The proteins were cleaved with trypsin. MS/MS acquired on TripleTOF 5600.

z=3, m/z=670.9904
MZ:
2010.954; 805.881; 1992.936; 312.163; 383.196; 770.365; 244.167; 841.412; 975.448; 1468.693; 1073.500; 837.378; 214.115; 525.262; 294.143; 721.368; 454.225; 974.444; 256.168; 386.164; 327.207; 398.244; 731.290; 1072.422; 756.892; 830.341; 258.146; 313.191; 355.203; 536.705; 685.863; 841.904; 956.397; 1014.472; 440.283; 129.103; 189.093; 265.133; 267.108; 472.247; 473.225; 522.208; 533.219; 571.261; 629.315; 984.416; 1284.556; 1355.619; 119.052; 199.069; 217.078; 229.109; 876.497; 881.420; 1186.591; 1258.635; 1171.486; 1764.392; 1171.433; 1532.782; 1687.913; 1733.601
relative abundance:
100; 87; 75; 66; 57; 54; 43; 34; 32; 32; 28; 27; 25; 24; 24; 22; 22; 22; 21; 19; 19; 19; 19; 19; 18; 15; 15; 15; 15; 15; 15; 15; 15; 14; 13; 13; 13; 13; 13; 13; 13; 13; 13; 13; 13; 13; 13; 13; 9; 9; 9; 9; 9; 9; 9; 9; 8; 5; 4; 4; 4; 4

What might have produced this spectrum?
ESLAAALALVHEHEES(ph)PK - near certain

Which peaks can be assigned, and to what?
y2 (244.167) | y8 (1072.422) | y8(2+) (536.705) | y9 (1171.486) | y10 (1284.556) | y11 (1355.619) | y12 (1468.693) | y13(2+) (770.365) | y14(2+) (805.881) | y15(2+) (841.412) | b2 (217.078) | b5 (472.247) | y1-18 (129.103) | y3-98 (313.191) | y4-18 (522.208) | y5-98 (571.261) | y7-98 (837.378) | y8-98 (974.444) | y9-98 (1073.500) | y10-98 (1186.591) | y11-98(2+) (629.315) | y12-98(2+) (685.863) | y13-98(2+) (721.368) | y14-98(2+) (756.892) | b2-18 (199.069) | b3-18 (312.163) | b4-18 (383.196) | b5-18 (454.225) | b6-18 (525.262) | precursor (2010.954) | internal LAA (256.168) | internal HE (267.108) | internal LAAA (327.207)

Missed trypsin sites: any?
The peptide contains none.